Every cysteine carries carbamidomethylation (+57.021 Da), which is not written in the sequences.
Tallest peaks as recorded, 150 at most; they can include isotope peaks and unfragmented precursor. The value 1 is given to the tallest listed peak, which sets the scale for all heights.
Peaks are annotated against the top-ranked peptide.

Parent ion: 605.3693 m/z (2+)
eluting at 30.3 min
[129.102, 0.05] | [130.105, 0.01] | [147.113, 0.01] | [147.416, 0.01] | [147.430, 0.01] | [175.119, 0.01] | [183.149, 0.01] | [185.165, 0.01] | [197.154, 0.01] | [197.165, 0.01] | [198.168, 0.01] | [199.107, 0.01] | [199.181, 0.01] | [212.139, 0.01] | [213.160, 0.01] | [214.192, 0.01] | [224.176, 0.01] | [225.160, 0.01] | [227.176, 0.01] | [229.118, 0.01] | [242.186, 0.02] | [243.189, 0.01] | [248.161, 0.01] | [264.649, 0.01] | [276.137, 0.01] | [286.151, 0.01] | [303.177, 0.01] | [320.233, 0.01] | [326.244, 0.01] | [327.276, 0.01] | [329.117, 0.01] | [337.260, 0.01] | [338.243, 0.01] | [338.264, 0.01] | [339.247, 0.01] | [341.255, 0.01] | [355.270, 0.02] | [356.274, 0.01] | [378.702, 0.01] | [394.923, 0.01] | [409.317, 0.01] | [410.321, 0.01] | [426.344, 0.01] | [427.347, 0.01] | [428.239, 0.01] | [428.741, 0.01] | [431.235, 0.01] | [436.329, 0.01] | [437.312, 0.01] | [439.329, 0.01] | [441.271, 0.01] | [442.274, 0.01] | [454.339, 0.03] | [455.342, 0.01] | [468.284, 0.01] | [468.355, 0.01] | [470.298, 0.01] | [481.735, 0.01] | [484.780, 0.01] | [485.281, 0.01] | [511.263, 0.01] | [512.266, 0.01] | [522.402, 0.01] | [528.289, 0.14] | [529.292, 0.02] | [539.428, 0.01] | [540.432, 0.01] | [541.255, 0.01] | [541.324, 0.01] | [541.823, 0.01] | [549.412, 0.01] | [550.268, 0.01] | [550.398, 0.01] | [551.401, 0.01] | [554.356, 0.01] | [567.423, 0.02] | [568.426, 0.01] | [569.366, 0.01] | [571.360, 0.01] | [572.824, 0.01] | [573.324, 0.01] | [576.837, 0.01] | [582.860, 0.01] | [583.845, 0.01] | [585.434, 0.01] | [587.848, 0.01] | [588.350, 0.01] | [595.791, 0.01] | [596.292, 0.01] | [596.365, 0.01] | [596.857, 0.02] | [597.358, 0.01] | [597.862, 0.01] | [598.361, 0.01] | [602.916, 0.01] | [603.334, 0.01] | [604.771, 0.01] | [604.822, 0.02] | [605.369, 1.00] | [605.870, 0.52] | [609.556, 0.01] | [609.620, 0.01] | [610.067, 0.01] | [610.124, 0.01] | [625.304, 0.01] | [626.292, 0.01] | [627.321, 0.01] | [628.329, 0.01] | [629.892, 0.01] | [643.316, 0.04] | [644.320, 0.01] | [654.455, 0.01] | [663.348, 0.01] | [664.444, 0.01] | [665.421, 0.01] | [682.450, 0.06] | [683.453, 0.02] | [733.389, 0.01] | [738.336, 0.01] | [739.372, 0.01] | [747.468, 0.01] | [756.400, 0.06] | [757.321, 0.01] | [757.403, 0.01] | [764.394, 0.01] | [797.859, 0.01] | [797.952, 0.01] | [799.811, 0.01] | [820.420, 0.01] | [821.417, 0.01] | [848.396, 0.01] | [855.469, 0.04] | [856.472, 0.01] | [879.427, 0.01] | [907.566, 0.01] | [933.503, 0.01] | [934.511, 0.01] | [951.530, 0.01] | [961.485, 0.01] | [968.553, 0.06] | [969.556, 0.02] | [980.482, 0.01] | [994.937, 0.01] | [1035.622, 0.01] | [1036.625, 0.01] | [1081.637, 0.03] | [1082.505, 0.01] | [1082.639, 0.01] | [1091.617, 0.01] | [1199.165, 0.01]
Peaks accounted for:
y1 175.12
y2 303.18
y3 431.24
y4 528.29
y5 643.32
y6 756.40
y6++ 378.70
y7 855.47
y7++ 428.24
y8 968.55
y8++ 484.78
y9 1081.64
y9++ 541.32
b2 242.19
b3 355.27
b4 454.34
b5 567.42
b6 682.45
b8 907.57
b9 1035.62
y2-NH3 286.15
y4-NH3 511.26
y5-H2O 625.30
y5-NH3 626.29
y6-NH3 739.37
y8-NH3 951.53
b2-H2O 224.18
b2-NH3 225.16
b3-H2O 337.26
b3-NH3 338.24
b4-H2O 436.33
b4-NH3 437.31
b5-H2O 549.41
b5-NH3 550.40
b6-H2O 664.44
b6-NH3 665.42
a2 214.19
a3 327.28
a4 426.34
a5 539.43
a6 654.46
precursor-H2O++ 596.37
precursor-NH3++ 596.86
precursor++ 605.37
int(LV-CO) 185.17
int(LL-CO) 199.18
int(LV) 213.16
int(LL) 227.18
int(LD) 229.12
int(LLV) 326.24
int(LLVL) 439.33
int(LVLD) 441.27
b2 isotope 243.19
b3-H2O isotope 338.26
b3-NH3 isotope 339.25
b3 isotope 356.27
a4 isotope 427.35
y7++ isotope 428.74
int(LVLD) isotope 442.27
b4 isotope 455.34
y8++ isotope 485.28
y4-NH3 isotope 512.27
y4 isotope 529.29
a5 isotope 540.43
y9++ isotope 541.82
b5-NH3 isotope 551.40
b5 isotope 568.43
precursor-NH3++ isotope 597.36
precursor-NH3++ 2nd isotope 597.86
precursor-NH3++ 3rd isotope 598.36
precursor++ isotope 605.87
y5 isotope 644.32
b6 isotope 683.45
y6 isotope 757.40
y7 isotope 856.47
y8 isotope 969.56
b9 isotope 1036.63
y9 isotope 1082.64
Best hit: KLLVLDPQQR [secure, 99%]
Modifications: none; Molecular formula: C54H96N16O15; Calculated monoisotopic mass: 1208.7241 Da; Explained intensity: 95%; Precursor neutral mass: 1208.724 Da; Order not fixed by the main ion series: none

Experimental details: Recorded for this sample: run type: standard. Which fragmentation method? HCD. Material: synthetic peptides.